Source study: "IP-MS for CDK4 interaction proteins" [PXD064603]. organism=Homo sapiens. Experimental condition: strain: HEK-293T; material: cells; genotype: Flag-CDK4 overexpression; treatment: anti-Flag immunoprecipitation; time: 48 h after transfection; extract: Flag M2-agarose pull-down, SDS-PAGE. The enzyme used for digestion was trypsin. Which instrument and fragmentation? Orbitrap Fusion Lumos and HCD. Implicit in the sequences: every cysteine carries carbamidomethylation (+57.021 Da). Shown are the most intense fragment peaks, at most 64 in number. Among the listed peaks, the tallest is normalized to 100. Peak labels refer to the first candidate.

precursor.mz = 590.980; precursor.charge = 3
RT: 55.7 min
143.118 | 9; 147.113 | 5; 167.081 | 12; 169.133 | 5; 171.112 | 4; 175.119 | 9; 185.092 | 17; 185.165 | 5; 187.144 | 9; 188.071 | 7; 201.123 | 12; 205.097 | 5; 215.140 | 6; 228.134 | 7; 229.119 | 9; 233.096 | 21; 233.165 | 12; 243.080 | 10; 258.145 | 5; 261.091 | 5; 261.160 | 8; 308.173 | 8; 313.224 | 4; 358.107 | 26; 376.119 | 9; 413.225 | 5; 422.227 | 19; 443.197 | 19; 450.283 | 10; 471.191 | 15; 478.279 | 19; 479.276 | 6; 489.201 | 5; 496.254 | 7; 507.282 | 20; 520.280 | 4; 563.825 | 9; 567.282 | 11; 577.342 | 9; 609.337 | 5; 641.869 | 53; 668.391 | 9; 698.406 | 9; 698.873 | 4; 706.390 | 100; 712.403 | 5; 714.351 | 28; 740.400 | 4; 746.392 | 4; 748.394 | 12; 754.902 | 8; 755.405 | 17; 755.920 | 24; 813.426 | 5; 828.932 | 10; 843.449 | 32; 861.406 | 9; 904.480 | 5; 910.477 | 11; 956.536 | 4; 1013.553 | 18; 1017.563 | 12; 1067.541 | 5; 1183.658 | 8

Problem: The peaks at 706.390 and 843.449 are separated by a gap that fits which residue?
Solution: The residue mass of histidine (H) is 137.059, which matches the gap of 137.059.

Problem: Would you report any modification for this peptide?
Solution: No, nothing to report.

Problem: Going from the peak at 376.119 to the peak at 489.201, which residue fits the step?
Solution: The interval measures 113.082 and matches leucine or isoleucine (L/I), residue mass 113.084.

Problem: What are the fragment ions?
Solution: 175.119 y1 +R; 496.254 y4 +FSS; 609.337 y5 +L; 706.390 y6 +P; 843.449 y7 +H; 422.227 y7 2+; 956.536 y8 +L; 1013.553 y9 +G; 507.282 y9 2+; 563.825 y10 2+ +L; 1183.658 y11 +G; 641.869 y12 2+ +V; 698.406 y13 2+ +L; 755.920 y14 2+ +D; 261.091 b2 +EM; 376.119 b3 +D; 489.201 b4 +L; 413.225 y7-H2O 2+; 243.080 b2-H2O; 358.107 b3-H2O; 471.191 b4-H2O; 910.477 b9-H2O; 746.392 b14-H2O 2+; 233.096 a2; 143.118 internal GL-CO; 171.112 internal GL; 201.123 internal DL-CO; 228.134 internal GLG; 229.119 internal DL; 233.165 internal LF-CO; 261.160 internal LF; 308.173 internal GLH

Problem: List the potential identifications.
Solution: EMDLVGLGLHPLFSSR
Certainty: confident, 99%